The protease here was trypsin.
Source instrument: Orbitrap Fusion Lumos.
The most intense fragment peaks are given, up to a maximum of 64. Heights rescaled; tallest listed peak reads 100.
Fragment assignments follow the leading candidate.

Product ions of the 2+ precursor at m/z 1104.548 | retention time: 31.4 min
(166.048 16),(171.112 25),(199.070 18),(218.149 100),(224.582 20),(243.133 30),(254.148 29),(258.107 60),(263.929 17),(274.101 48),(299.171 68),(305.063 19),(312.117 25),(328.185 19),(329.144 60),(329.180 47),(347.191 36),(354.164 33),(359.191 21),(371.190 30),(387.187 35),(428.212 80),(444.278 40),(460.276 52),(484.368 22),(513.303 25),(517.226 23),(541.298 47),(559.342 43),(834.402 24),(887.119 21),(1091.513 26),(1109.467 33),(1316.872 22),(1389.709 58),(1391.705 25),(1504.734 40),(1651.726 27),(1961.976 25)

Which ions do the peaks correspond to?
ion	m/z
b2	171.112
y2	218.149
int. EL	243.133
int. QE	258.107
b3	299.171
int. DVL	328.185
int. AQE	329.144
y3-H2O	329.180
y3	347.191
int. QEL	371.190
b4	428.212
y4	460.276
a5	513.303
b5	541.298
y5	559.342
y15++	834.402
y10	1091.513
y13	1389.709
y14	1504.734

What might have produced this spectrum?
VAQELYDGKLNSESDVLEAK (99%)

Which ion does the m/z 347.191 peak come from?
At m/z 347.191 the ion is y3, which denotes the last 3 residues (EAK), charge 1+.

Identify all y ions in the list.
y2, y3, y4, y5, y10, y13, y14 and y15.